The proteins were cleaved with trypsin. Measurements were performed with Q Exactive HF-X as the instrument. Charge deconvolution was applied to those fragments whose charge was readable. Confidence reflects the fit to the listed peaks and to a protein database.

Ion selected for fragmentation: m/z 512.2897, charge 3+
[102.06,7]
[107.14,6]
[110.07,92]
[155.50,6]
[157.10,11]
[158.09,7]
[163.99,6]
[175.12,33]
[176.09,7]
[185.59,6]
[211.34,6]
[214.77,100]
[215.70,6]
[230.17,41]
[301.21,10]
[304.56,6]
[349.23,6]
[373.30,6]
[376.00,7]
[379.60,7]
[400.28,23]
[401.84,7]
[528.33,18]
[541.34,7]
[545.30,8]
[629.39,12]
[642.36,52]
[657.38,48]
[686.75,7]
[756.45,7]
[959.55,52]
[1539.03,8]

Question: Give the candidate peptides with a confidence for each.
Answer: (tmt)-AVQEVHPSPVSR [very strong, 99%]

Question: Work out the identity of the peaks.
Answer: 110.07 (imm. H), 642.36 (y6), 657.38 (b4), 230.17 (cleaved tag), 175.12 (y1), 400.28 (b2), 528.33 (b3), 629.39 (a4), 301.21 (b1), 545.30 (y5), 756.45 (b5), 158.09 (y1-NH3), 102.06 (imm. E)

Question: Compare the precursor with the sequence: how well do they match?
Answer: Since the calculated m/z is 512.2895, the error works out to +0.4 ppm.

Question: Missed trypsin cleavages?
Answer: No site was missed.

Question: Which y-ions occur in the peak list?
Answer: y1, y5 and y6.

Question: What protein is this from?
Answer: Krueppel-like factor 12 (KLF12, Q9Y4X4), residues 266 to 277.